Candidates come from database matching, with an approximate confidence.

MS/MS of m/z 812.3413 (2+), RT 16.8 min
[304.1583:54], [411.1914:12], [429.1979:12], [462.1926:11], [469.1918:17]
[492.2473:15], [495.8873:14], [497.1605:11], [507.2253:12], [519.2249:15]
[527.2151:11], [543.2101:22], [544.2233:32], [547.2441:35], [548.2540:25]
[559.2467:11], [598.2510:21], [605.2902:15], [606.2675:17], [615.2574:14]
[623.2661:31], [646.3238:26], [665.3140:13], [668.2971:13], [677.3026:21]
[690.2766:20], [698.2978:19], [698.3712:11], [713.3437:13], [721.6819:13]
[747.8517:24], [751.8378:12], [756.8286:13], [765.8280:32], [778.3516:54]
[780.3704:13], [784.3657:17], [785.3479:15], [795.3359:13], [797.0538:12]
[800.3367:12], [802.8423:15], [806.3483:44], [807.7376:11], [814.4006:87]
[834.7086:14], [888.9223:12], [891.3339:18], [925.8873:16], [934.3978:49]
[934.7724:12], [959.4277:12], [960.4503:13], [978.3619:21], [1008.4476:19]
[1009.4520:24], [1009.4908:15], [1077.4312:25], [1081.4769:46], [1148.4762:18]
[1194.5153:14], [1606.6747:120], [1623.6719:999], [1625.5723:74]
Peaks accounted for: {"304.1583": "y2", "547.2441": "y5", "646.3238": "y6", "806.3483": "y7", "934.3978": "y8", "1081.4769": "y9", "543.2101": "b6", "690.2766": "b7", "978.3619": "b9", "1077.4312": "b10", "1148.4762": "b11", "800.3367": "b8-H2O", "1623.6719": "parent"}
ID: PSDGGEFQC[Carbamidomethyl]VAGDER
Confidence: 99%
Other possibilities: none in contention
Mods: carbamidomethylation on C9
Chemical formula: C65H98N20O27S
Calculated mass: 1622.6631 Da
Error: +3.0 ppm
Explained intensity: 56%
Precursor neutral mass: 1622.668 Da
Residues the ladder does not order: P1-E6, G12-D13, E14-R15

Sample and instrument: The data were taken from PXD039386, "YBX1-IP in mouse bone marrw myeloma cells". The sample was obtained from Mus musculus. Cell lysis, YBX1 immunoprecipitation, SDS-PAGE, in-gel reduction (DTT), alkylation (iodoacetamide) and trypsin digestion, peptide extraction with acetonitrile/formic acid; LC-MS/MS on Q Exactive HF. The sample: material: bone marrow myeloma cells; treatment: immunoprecipitation with anti-YBX1 antibody; extract: YBX1 immunoprecipitate, in-gel trypsin digest. The peptides come from proteins digested with trypsin. Mass spectrometer Q Exactive HF, fragmentation CID.